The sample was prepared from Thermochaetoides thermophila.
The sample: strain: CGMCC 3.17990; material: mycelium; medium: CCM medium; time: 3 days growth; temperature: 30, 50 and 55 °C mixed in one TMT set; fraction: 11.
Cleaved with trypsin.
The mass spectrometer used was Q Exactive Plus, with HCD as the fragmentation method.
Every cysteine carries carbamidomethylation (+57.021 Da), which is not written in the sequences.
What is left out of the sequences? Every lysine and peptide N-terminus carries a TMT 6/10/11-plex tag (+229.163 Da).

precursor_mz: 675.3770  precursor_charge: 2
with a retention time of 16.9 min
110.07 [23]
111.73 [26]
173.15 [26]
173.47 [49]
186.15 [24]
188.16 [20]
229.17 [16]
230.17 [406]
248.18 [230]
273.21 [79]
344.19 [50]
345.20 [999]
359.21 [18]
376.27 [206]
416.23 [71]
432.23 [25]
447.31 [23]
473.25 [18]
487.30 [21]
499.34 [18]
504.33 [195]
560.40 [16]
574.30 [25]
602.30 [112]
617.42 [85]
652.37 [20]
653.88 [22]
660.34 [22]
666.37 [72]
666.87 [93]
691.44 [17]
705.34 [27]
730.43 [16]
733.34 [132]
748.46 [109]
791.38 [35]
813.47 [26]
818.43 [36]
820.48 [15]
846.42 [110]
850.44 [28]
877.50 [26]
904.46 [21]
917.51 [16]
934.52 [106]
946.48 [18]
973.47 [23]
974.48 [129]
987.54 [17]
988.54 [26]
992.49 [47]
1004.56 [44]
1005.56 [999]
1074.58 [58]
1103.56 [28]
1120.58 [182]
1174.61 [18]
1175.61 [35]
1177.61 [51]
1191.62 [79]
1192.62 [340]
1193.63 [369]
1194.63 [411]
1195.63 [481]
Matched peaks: intact tag at 230.17, b1 at 345.20, y1 at 376.27, b2 at 416.23, b3 at 473.25, y2-NH3 at 487.30, y2 at 504.33, a4 at 574.30, b4 at 602.30, y3 at 617.42, parent-H2O++ at 666.37, parent-NH3++ at 666.87, b5 at 733.34, y4 at 748.46, a6 at 818.43, b6 at 846.42, y5 at 877.50, y6 at 934.52, a7 at 946.48, b7 at 974.48, y7-H2O at 987.54, y7-NH3 at 988.54, y7 at 1005.56
Proposed sequence: N[Deamidated]AGEMIQK
Confidence: 99%
Modified residues: deamidation on N1
Chemical formula: C52[13C]8H102N12[15N]2O18S
Calculated mass: 1348.7426 Da
Bond coverage: 7 of 7
From protein: ATP synthase subunit gamma (CTHT_0057740, G0SCM3)
Residues: 261-268
Organism: Chaetomium thermophilum
Order not fixed by the main ion series: none